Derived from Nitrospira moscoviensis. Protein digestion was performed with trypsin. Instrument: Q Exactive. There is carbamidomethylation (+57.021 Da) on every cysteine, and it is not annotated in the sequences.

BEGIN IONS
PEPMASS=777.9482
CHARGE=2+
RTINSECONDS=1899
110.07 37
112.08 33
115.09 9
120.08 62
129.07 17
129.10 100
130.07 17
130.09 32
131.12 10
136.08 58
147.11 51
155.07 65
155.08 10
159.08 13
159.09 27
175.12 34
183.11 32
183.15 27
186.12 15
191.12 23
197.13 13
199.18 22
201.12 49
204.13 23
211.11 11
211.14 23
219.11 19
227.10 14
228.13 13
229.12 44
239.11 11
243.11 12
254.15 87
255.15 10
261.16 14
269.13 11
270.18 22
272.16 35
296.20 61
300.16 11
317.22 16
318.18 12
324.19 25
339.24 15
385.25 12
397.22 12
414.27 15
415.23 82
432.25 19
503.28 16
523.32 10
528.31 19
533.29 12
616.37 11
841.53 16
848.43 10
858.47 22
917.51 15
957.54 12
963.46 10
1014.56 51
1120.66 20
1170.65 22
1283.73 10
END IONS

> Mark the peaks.
y1 = 147.11, y2 = 204.13, y3 = 261.16, y4 = 318.18, y5 = 415.23, y6 = 528.31, y9 = 917.51, b2 = 229.12, b3 = 300.16, y1-H2O = 129.10, y1-NH3 = 130.09, y2-H2O = 186.12, b2-H2O = 211.11, a2 = 201.12, a3 = 272.16, int PGGG = 269.13, int PLK = 339.24, int EFIL = 503.28, immonium F = 120.08

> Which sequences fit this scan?
DLAPLKEFILPGGGK
Conf.: 99%

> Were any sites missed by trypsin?
n = 1; after K6.

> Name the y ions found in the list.
y1, y2, y3, y4, y5, y6 and y9.

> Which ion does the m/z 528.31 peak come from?
The signal at m/z 528.31 corresponds to y6, namely the last 6 residues (LPGGGK), charge 1+.

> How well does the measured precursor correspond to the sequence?
Using the theoretical m/z of 777.9481, one obtains an error of +0.1 ppm.